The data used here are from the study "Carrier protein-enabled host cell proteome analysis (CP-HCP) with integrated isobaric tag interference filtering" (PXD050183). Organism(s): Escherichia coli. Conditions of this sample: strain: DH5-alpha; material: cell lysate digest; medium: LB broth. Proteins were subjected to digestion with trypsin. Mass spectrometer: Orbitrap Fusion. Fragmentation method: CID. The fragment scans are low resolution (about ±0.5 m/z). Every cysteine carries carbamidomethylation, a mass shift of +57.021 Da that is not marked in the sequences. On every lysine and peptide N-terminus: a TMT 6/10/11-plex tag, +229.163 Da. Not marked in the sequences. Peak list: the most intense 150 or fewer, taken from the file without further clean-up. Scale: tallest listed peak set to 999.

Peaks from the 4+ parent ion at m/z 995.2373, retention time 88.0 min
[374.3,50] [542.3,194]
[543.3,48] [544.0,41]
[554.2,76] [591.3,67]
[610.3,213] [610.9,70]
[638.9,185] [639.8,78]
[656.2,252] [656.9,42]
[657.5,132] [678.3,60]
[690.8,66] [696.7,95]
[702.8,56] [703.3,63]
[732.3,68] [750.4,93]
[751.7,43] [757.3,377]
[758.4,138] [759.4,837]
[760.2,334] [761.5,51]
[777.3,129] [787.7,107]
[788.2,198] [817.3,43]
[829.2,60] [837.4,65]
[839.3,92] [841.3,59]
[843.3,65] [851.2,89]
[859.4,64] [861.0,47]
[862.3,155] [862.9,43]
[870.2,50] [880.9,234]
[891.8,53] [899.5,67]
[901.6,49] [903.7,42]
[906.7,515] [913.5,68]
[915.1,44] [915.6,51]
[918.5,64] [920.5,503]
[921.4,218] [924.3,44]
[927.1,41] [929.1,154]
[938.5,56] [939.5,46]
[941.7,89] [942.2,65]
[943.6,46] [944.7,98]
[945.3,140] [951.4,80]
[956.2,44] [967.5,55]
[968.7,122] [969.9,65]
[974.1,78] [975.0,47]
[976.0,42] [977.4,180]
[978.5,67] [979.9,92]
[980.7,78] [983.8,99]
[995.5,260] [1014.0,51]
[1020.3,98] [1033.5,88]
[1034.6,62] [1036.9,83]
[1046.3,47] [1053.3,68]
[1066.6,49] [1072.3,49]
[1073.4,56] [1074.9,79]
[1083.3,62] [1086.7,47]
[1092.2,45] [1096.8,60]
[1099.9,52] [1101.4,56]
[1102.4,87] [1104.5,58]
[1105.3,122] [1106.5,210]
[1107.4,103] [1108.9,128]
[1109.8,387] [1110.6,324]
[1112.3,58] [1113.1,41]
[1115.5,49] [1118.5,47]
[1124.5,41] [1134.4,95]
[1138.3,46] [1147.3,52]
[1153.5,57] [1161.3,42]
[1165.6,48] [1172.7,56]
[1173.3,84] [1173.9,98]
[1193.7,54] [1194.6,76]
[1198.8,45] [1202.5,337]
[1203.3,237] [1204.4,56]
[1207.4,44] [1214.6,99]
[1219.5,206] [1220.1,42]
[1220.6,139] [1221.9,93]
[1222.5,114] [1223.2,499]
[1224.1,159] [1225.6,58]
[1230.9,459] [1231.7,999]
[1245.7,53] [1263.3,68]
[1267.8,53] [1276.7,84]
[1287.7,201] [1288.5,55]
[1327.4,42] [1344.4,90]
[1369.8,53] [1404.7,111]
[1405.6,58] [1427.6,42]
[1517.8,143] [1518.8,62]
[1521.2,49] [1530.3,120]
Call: FDVSVEAELGQLGGQEDDVQVNEADALYTNPAQAR
ID confidence: 0.99
Runners-up: none
Modifications: only the fixed ones | Precursor mass error: +1.8 ppm | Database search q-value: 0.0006 | Protein: D-tagatose-1,6-bisphosphate aldolase subunit GatY (gatY, P0C8J6) | Location: 127-161 | Species: Escherichia coli | Order taken from the database: F1-V3, E6-A7, L9-G10, G14-V21, N22-A24, P31-R35
Peak labels: 542.3 y5, 543.3 y5 isotope, 591.3 b3, 610.3 y11++ or b9++, 656.2 y6, 678.3 b4, 757.3 y7, 758.4 y7 isotope, 759.4 b5-H2O or b12++, 777.3 b5, 920.5 y8, 921.4 y8 isotope, 977.4 b7, 978.5 b7 isotope, 1033.5 y9, 1034.6 y9 isotope, 1104.5 y10, 1106.5 b8, 1107.4 b8 isotope, 1109.8 b19++ or y20++, 1173.9 y21++ or b20++, 1202.5 y22++, 1219.5 y11, 1223.2 b21++, 1230.9 y23++, 1276.7 b10, 1287.7 y24++, 1404.7 b11, 1405.6 b11 isotope, 1517.8 b12, 1518.8 b12 isotope